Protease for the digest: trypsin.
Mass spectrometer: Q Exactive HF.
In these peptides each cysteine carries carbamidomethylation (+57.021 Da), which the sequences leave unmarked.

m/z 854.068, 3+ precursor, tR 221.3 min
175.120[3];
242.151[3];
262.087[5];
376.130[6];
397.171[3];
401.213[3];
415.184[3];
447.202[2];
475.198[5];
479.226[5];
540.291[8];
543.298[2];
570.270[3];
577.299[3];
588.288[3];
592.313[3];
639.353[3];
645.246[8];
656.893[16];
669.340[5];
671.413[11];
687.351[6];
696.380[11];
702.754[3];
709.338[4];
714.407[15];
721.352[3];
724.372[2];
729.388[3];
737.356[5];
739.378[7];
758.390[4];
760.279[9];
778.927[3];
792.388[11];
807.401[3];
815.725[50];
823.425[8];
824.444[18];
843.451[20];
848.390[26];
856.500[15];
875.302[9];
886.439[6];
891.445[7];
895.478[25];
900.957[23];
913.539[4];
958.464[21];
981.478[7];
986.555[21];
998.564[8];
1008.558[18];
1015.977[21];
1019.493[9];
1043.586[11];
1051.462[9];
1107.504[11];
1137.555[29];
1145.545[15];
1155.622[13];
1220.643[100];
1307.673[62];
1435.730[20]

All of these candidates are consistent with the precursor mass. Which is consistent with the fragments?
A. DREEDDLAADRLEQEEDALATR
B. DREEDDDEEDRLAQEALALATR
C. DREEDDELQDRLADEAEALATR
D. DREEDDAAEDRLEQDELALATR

B, namely DREEDDDEEDRLAQEALALATR. Matched b and y ions by option: 7 for A, 14 for B, 7 for C and 7 for D.

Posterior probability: 99%
Peaks accounted for: 175.120 (y1), 1043.586 (y10), 656.893 (y12++), 714.407 (y13++), 778.927 (y14++), 843.451 (y15++), 900.957 (y16++), 958.464 (y17++), 1015.977 (y18++), 815.725 (y21+++), 645.246 (b5), 760.279 (b6), 875.302 (b7), 702.754 (b11++), 1107.504 (b19++), 848.390 (prec-NH3+++)